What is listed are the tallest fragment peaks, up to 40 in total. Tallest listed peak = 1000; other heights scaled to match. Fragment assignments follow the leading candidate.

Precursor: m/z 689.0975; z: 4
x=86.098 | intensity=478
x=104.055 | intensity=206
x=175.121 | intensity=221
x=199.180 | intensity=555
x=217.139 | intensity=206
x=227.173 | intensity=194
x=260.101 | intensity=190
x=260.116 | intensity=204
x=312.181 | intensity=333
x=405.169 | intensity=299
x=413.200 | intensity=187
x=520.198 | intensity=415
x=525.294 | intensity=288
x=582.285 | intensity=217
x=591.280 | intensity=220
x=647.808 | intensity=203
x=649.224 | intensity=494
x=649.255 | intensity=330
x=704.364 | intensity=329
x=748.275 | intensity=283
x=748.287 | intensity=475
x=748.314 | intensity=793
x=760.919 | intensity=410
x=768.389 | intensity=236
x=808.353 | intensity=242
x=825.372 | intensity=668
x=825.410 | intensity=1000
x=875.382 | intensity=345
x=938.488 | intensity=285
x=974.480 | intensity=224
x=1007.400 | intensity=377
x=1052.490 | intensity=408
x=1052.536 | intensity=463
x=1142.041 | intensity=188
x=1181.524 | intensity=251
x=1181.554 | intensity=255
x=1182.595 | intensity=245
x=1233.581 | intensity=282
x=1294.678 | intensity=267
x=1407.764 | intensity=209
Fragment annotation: [(175.121, "y1 +R"), (1294.678, "b12"), (1407.764, "b13 +L"), (1233.581, "b22^2+"), (86.098, "Imm-L/I"), (104.055, "Imm-M")]
First choice: FPYPPGTLPNPLLGQPPHEHEM[+15.9949]LR (tentative, 40%) or HSPPSPHQDAHVHRPHAHRTHTGR with an M+1 precursor (doubtful, 5%)
Different peptides fit this precursor.

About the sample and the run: Organism of origin: Homo sapiens. Shotgun proteome profiling of a human induced pluripotent stem cell line using a long monolithic silica C18 column without prefractionation. Replicate injections were measured to build a protein database; no experimental comparison is designed. Recorded for this sample: material: induced pluripotent stem cells; strain: 32R1-P32. The proteins were cleaved with trypsin. Measured on TripleTOF 5600.